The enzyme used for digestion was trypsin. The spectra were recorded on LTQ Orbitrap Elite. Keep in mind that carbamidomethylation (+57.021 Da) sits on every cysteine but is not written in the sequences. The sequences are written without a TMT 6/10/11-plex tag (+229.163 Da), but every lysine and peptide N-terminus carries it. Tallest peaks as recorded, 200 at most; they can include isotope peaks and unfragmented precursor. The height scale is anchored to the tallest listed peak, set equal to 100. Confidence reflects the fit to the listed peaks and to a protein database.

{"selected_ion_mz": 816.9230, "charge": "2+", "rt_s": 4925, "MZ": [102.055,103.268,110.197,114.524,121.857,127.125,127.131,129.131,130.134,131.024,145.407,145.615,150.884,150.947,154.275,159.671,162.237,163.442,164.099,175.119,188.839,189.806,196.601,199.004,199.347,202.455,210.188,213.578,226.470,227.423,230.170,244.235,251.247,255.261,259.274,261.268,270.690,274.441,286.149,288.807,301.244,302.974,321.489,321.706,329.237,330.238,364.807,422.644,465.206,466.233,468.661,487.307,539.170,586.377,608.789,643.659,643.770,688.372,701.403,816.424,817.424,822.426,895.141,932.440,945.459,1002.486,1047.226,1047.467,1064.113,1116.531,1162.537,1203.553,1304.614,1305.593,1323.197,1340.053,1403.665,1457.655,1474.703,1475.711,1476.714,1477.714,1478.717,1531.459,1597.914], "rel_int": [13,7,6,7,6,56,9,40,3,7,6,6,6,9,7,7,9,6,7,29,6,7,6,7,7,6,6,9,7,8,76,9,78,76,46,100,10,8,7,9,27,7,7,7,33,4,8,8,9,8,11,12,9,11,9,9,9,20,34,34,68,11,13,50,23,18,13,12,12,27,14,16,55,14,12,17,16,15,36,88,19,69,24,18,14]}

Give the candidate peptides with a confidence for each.
VTGVDDEGNTLQR (firm, 99%)

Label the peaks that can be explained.
230.170 = whole tag, 127.125 = reporter, 1304.614 = y12, 932.440 = y8, 129.131 = reporter, 701.403 = b5, 329.237 = b1, 175.119 = y1, 1116.531 = b9, 301.244 = a1, 945.459 = b7, 688.372 = y6, 1002.486 = b8, 1203.553 = y11, 102.055 = immonium E, 487.307 = b3, 1047.467 = y9, 586.377 = b4, 127.131 = reporter, 286.149 = y2-NH3, 330.238 = b1 isotope, 130.134 = reporter

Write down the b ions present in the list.
b1, b3, b4, b5, b7, b8 and b9.